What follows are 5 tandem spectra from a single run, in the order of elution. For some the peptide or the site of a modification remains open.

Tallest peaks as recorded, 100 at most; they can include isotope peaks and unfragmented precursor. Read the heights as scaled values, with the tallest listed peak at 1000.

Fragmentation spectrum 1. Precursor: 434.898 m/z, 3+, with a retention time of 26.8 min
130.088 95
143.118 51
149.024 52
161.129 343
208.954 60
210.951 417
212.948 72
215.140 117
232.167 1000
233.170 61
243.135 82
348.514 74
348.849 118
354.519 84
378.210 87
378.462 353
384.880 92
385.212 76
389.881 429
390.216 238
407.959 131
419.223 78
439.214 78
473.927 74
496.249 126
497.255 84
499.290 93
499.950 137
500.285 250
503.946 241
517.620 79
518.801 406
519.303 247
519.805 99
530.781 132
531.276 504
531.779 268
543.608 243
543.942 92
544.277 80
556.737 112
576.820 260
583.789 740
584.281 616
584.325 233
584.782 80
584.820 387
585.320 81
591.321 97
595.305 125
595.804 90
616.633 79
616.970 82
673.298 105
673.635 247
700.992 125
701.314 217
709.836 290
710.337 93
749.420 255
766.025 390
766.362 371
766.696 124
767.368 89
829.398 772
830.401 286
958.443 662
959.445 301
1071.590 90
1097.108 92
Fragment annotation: nothing assigned
Peptide: no peptide assigned

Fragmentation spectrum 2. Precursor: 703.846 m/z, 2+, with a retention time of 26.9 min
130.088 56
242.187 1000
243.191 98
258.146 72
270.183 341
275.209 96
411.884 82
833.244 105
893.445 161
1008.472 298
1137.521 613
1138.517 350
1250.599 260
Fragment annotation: 893.445 = y7, 1137.521 = y9, 1250.599 = y10, 270.183 = b3, 242.187 = a3, 258.146 = internal EK, 243.191 = a3 isotope, 1138.517 = y9 isotope
Peptide: VGLDEKSPQDYR (0.35) / something else (0.65)

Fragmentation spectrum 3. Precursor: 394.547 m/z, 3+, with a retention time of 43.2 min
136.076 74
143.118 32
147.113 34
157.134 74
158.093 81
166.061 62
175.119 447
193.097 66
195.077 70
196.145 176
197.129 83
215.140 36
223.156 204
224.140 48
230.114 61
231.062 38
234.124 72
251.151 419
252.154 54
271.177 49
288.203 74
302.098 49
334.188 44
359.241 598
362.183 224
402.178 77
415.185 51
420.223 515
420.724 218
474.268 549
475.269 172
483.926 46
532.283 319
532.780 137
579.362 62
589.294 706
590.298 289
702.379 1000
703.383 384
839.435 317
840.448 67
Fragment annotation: nothing assigned
Peptide: no reliable match

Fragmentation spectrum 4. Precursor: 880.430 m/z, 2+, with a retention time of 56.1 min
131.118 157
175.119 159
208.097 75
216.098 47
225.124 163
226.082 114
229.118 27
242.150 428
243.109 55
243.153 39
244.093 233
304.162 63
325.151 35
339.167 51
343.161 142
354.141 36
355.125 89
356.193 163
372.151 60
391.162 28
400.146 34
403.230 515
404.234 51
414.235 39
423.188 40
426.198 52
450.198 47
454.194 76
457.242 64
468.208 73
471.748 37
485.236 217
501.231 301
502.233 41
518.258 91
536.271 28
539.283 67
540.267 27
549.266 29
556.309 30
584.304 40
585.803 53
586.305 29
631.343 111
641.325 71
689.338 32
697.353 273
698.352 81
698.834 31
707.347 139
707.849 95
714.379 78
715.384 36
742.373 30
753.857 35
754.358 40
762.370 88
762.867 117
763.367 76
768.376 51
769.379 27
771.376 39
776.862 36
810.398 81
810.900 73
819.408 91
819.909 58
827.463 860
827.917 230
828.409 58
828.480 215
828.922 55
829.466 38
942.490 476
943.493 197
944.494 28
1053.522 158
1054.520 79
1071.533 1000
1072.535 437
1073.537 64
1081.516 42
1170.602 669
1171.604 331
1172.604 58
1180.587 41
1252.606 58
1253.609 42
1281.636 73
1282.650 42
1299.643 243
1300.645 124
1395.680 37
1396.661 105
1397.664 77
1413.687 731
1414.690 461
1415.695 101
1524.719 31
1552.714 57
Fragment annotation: nothing assigned
Peptide: unknown

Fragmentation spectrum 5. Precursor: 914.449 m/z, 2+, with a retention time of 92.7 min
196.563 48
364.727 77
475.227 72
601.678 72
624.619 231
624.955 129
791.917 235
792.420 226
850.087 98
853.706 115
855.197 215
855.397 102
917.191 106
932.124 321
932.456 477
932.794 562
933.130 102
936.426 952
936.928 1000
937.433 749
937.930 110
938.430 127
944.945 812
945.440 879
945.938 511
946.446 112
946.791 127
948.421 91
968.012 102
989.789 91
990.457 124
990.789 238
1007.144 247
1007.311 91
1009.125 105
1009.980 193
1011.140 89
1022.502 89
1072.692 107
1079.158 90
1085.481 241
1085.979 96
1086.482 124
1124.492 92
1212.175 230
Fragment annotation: nothing assigned
Peptide: none found

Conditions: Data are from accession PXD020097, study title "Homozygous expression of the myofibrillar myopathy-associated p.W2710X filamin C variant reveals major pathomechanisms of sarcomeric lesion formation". The material is from Mus musculus. The sample: material: soleus muscle fiber sarcoplasm, laser-microdissected; extract: tryptic digest. For digestion, trypsin was used. Run on Q Exactive.